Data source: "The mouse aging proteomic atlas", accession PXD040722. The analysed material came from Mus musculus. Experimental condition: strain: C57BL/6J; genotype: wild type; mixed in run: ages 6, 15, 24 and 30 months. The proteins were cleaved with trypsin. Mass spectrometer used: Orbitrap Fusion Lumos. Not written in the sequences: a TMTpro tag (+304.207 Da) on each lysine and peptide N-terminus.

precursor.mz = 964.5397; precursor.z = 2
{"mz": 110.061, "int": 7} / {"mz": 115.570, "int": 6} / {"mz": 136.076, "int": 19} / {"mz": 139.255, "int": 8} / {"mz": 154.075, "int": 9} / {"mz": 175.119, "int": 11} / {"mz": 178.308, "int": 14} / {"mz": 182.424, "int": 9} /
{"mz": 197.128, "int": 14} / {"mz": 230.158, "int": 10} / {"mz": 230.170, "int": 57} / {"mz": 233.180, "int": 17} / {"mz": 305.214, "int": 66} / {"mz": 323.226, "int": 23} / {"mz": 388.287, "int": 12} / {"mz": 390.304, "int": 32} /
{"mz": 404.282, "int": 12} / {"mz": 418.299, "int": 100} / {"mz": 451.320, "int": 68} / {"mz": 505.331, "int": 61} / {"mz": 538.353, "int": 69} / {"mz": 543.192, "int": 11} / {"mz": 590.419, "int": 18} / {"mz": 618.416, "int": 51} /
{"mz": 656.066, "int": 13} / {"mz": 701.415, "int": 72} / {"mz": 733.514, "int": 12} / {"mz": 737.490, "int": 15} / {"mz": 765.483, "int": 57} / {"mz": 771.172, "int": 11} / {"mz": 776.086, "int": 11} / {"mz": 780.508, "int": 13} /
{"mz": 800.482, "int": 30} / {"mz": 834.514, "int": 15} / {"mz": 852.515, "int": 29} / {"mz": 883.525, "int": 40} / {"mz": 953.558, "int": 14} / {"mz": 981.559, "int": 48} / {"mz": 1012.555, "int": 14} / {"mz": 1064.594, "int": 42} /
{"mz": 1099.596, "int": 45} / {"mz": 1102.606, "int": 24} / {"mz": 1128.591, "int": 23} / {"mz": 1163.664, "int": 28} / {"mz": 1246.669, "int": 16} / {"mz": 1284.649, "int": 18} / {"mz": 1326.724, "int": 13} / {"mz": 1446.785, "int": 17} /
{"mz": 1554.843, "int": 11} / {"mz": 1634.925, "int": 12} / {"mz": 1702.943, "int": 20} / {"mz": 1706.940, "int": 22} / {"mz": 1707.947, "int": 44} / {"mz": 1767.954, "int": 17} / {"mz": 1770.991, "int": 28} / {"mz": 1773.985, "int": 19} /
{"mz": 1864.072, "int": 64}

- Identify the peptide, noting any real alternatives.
  1. LSLFSEM(ox)VYSK - almost certain

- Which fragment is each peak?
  {"418.299": "b(1)", "701.415": "y(3)", "538.353": "y(2)", "451.320": "y(1)", "305.214": "tag ion", "505.331": "b(2)", "765.483": "b(4)", "618.416": "b(3)", "981.559": "b(6)", "1099.596": "y(7)-CH4SO", "1064.594": "b(7)-CH4SO", "883.525": "y(5)-CH4SO", "390.304": "a(1)", "800.482": "y(4)", "852.515": "b(5)", "1163.664": "b(8)-CH4SO", "1128.591": "b(7)", "136.076": "imm. Y", "590.419": "a(3)", "1446.785": "y(10)-CH4SO", "1246.669": "y(8)-CH4SO", "737.490": "a(4)", "953.558": "a(6)", "1326.724": "b(9)-CH4SO"}